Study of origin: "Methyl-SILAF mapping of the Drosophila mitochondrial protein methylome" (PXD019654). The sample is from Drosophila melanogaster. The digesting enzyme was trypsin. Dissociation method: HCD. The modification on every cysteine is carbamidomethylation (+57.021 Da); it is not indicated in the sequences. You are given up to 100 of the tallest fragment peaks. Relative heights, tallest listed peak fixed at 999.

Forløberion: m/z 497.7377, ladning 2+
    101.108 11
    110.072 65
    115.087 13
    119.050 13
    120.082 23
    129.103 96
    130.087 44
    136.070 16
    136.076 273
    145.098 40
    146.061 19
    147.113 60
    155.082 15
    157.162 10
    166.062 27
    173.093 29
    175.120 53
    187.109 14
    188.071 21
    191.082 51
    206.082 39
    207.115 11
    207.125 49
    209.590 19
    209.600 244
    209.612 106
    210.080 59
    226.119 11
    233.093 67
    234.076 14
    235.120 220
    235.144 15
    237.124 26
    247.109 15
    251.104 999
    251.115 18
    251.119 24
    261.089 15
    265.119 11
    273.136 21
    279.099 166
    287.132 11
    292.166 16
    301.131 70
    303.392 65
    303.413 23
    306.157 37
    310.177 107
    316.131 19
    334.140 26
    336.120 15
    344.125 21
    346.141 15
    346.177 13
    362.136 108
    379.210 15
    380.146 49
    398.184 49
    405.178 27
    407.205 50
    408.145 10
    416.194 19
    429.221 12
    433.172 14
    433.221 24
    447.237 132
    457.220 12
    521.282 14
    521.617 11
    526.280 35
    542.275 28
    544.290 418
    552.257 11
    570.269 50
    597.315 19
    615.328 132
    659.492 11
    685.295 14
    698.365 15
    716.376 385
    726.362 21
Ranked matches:
- DYTAPHYK - 99%
Modifications: none
Formula: C46H63N11O14
Precursor error: +5.3 ppm
Explained intensity: 73%
Backbone bonds with an ion: 6 of 7
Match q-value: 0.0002
Organism: Drosophila melanogaster
Order not shown by the fragments: D1-Y2
Annotated peaks:
m/z 147.113: y1 +K
m/z 310.177: y2 +Y
m/z 447.237: y3 +H
m/z 544.290: y4 +P
m/z 615.328: y5 +A
m/z 716.376: y6 +T
m/z 279.099: b2 +DY
m/z 380.146: b3 +T
m/z 685.295: b6 +APH
m/z 129.103: y1-H2O
m/z 130.087: y1-NH3
m/z 292.166: y2-H2O
m/z 526.280: y4-H2O
m/z 698.365: y6-H2O
m/z 261.089: b2-H2O
m/z 362.136: b3-H2O
m/z 433.172: b4-H2O
m/z 251.104: a2
m/z 145.098: int. TA-CO
m/z 155.082: int. TA-H2O
m/z 173.093: int. TA
m/z 207.125: int. PH-CO
m/z 235.120: int. PH
m/z 237.124: int. YT-CO
m/z 247.109: int. YT-H2O
m/z 265.119: int. YT
m/z 273.136: int. HY-CO
m/z 301.131: int. HY
m/z 306.157: int. APH
m/z 398.184: int. PHY
m/z 407.205: int. TAPH
m/z 101.108: imm. K
m/z 110.072: imm. H
m/z 136.076: imm. Y